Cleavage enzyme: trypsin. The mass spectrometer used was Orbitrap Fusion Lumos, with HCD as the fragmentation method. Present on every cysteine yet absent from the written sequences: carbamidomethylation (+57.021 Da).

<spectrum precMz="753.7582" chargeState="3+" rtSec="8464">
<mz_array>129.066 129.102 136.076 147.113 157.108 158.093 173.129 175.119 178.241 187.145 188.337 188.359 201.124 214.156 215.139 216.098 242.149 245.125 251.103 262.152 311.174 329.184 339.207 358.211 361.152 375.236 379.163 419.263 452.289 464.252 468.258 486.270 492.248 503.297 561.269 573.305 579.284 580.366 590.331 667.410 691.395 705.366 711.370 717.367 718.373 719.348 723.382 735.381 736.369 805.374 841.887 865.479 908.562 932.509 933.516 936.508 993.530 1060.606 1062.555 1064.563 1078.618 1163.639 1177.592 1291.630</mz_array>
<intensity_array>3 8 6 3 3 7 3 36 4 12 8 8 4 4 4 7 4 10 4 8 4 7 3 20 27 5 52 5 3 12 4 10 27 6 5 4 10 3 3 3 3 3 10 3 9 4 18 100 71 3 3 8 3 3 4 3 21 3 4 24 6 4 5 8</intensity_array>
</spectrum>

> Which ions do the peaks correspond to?
147.113 -> y1+; 187.145 -> y3++; 865.479 -> y7+; 936.508 -> y8+; 993.530 -> y9+; 1064.563 -> y10+; 1163.639 -> y11+; 201.124 -> b2+; 242.149 -> b5++; 667.410 -> b7+; 419.263 -> b9++; 908.562 -> b10+; 129.102 -> y1-H2O+; 573.305 -> y11-H2O++; 1078.618 -> b12-H2O+; 173.129 -> a2+

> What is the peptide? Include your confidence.
TVKPGALIGASTVAGAFTEDIIK
Reliability: 99%

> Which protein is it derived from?
Malic enzyme (men-1, Q9U296), residues 409 to 431.

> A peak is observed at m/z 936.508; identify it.
Ion y8+ is the peak at m/z 936.508: the last 8 residues (AFTEDIIK), charge 1+.